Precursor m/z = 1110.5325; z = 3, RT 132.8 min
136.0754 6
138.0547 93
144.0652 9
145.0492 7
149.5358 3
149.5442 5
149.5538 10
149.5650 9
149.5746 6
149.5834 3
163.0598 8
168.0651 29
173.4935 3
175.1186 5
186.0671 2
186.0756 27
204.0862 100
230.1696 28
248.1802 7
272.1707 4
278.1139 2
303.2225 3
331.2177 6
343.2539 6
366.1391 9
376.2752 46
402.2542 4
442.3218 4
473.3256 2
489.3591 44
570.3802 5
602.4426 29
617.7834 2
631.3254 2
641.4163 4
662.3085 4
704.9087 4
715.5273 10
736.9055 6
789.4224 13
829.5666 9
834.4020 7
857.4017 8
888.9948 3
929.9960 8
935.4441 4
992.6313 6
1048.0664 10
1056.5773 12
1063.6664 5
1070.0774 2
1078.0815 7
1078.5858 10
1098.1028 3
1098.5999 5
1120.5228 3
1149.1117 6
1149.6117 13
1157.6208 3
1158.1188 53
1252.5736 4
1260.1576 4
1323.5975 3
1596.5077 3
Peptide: (+229.16)-TAN(+1216.42)DTSTEAYNLLLK(+229.16) isolated at M+1 0.90
Intensity explained: 71%
Labelled peaks: y1+ 376.2752 | y2+ 489.3591 | y3+ 602.4426 | y4+ 715.5273 | y5+ 829.5666 | y6+ 992.6313 | y7+ 1063.6664 | b1+ 331.2177 | b2+ 402.2542 | b4+ 631.3254 | b9+ 1120.5228 | a1+ 303.2225 | oxonium HexNAc fragment 138.0547 | oxonium HexNAc fragment 144.0652 | oxonium HexNAc-2H2O 168.0651 | oxonium HexNAc-H2O 186.0756 | oxonium HexNAc 204.0862 | oxonium HexHexNAc 366.1391 | Y0++ 1056.5773 | Y1++ 1158.1188 | int YN 278.1139 | imm. Y 136.0754 | cleaved tag 230.1696

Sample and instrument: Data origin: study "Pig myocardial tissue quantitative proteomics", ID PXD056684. Taxonomy: Sus scrofa domesticus. Experimental condition: strain: Large White; material: myocardial tissue. Peptides were produced with trypsin as the protease. Note that the data were acquired on Orbitrap Fusion with HCD fragmentation.